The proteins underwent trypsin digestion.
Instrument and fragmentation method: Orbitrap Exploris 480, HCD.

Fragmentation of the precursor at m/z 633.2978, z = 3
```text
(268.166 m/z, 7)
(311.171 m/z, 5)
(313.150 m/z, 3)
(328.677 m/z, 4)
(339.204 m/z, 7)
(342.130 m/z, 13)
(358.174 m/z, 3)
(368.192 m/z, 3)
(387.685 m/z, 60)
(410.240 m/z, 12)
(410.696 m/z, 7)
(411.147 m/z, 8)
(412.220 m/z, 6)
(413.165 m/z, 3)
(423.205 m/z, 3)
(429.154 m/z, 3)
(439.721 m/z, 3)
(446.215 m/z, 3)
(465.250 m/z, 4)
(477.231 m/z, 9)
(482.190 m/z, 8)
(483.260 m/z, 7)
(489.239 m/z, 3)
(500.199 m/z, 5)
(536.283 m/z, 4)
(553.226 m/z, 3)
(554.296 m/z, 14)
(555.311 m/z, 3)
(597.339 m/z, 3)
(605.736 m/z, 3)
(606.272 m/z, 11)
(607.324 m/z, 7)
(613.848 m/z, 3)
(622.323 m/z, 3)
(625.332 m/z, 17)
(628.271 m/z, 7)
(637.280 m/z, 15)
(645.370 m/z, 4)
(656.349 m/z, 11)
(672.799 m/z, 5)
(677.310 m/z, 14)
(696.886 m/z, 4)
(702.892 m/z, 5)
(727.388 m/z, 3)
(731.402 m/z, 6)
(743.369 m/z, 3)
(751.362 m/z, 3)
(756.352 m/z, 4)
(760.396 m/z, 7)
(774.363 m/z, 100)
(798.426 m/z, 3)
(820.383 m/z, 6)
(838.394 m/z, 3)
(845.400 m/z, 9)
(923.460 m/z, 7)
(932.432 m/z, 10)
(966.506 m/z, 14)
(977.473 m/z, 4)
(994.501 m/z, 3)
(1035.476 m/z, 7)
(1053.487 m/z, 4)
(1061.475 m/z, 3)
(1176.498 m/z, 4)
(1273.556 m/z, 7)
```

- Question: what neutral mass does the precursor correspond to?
  The calculation (m/z − 1.00728) × 3 returns 1896.872 Da.

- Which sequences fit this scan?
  {"SGAPVAAAPDESAPAEGGSEK": 0.99}

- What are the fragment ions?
  * 774.363 = y8
* 387.685 = y8²⁺
* 625.332 = b8
* 637.280 = y13²⁺
* 677.310 = y7
* 554.296 = b7
* 342.130 = PDE internal
* 410.240 = PVAAA internal
* 606.272 = y6
* 932.432 = y10
* 845.400 = y9
* 477.231 = y5
* 483.260 = b6
* 607.324 = b8-H2O
* 268.166 = APV internal
* 1273.556 = y13
* 1035.476 = b12-H2O
* 628.271 = y13-H2O²⁺
* 339.204 = APVA internal
* 412.220 = b5
* 311.171 = AAAP internal
* 672.799 = y14²⁺
* 500.199 = PDESA internal
* 536.283 = b7-H2O
* 1176.498 = y12
* 756.352 = y8-H2O
* 465.250 = b6-H2O
* 1053.487 = b12
* 423.205 = y9²⁺
* 313.150 = b4
* 1061.475 = y11
* 413.165 = APDE internal
* 597.339 = a8
Looks chimeric with: KRAEEEYAYDTQLQR, charge 3, m/z 633.98; its peaks: y5 645.370, b6 743.369, y6 760.396, y7 923.460, b8 977.473, y8 994.501